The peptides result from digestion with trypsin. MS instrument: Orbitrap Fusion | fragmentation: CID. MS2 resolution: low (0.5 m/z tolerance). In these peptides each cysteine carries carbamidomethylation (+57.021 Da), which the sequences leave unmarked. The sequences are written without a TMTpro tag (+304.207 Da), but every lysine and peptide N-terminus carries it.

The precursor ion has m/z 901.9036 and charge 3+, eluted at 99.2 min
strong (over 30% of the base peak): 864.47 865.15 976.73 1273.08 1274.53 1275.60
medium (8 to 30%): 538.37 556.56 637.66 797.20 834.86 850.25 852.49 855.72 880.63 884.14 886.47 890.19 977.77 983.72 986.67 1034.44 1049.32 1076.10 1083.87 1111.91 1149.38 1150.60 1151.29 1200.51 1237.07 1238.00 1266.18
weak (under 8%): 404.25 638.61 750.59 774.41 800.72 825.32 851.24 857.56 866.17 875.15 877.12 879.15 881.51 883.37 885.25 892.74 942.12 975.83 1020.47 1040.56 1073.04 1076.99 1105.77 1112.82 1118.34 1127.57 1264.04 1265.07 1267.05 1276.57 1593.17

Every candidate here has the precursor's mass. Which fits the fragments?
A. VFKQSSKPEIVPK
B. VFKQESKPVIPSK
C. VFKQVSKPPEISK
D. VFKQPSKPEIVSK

D
b and y ion matches: 10 for A, 12 for B, 13 for C and 17 for D.

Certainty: near certain, 99%
Labelled peaks: 404.25 = b1, 538.37 = y2, 556.56 = b4++, 637.66 = y3, 750.59 = y4, 797.20 = y9++, 855.72 = b7-H2O++, 864.47 = b7++, 976.73 = y6, 983.72 = b3, 1034.44 = b10++, 1083.87 = b11++ or a4, 1111.91 = b4, 1112.82 = b4 isotope, 1118.34 = b12-H2O++, 1127.57 = b12++, 1150.60 = y12++, 1593.17 = y9